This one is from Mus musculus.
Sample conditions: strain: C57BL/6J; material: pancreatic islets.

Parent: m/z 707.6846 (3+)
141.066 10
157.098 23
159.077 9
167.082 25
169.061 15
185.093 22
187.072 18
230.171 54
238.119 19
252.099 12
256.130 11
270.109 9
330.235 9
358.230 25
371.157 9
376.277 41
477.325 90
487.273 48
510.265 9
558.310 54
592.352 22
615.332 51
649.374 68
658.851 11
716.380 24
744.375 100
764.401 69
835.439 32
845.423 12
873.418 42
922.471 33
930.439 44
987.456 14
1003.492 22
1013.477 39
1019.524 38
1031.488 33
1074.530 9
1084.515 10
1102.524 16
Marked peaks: 141.07 [int GT-H2O] | 157.10 [int PS-CO] | 159.08 [int GT] | 167.08 [int PS-H2O] | 169.06 [int GE-H2O] | 185.09 [int PS] | 187.07 [int GE] | 230.17 [intact tag] | 238.12 [int APS-H2O] | 256.13 [int APS] | 330.24 [a1] | 358.23 [b1] | 371.16 [int PSAN(+0.98)] | 376.28 [y1] | 477.33 [y2] | 487.27 [b2] | 510.27 [y8(2+)] | 558.31 [b3] | 592.35 [y3] | 615.33 [b4] | 649.37 [y4] | 716.38 [a5] | 744.38 [b5] | 764.40 [y5] | 835.44 [y6] | 845.42 [a6] | 873.42 [b6] | 922.47 [y7] | 930.44 [b7] | 1003.49 [a8] | 1013.48 [b8-H2O] | 1019.52 [y8] | 1031.49 [b8] | 1074.53 [a9] | 1084.52 [b9-H2O] | 1102.52 [b9]
Possible identities:
* (+229.16)-QEAGEEGTAPSAN(+0.98)GDTK(+229.16) (confident)
Formula: C81[13C]8H143N21[15N]2O36
Monoisotopic mass: 2120.0275 Da
Mass error: +2.1 ppm
Bond coverage: 16 of 16
From protein: High mobility group nucleosome-binding domain-containing protein 3 (Hmgn3, Q9DCB1)
Residues: 68-84
Observed mass: 2120.032 Da
Order taken from the database: none